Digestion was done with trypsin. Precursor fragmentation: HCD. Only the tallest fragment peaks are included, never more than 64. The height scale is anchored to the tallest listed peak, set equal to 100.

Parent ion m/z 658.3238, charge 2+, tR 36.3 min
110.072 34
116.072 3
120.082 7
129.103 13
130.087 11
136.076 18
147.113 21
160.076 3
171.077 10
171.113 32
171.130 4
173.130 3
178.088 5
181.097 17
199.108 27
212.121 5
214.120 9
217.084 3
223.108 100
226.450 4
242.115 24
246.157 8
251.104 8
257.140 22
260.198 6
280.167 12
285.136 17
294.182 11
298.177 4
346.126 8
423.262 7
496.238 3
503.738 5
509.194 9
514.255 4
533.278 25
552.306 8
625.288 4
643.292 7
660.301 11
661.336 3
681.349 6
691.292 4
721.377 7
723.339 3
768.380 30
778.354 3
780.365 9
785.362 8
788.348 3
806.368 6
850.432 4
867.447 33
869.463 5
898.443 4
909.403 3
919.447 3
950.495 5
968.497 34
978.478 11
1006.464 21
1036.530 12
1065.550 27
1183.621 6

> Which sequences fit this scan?
SYPTVSEEYLK, 0.99

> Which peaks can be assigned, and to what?
223.108 [a2] | 968.497 [y8] | 867.447 [y7] | 171.113 [internal-PT-CO] | 768.380 [y6] | 199.108 [internal-PT] | 1065.550 [y9] | 533.278 [y9++] | 147.113 [y1] | 136.076 [Imm-Y] | 181.097 [internal-PT-H2O] | 129.103 [y1-H2O] | 280.167 [internal-PTV-H2O] | 130.087 [y1-NH3] | 552.306 [y4] | 251.104 [b2] | 346.126 [internal-SEE] | 643.292 [internal-PTVSEE] | 423.262 [y3] | 260.198 [y2] | 681.349 [y5] | 950.495 [y8-H2O] | 514.255 [internal-PTVSE] | 298.177 [internal-PTV] | 217.084 [internal-SE]

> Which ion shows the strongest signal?
The identity of the m/z 223.108 peak is a2: the first 2 residues (SY), charge 1+, minus CO.

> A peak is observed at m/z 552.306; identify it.
m/z 552.306 is y4: the last 4 residues (EYLK), charge 1+.

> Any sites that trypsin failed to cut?
The peptide contains none.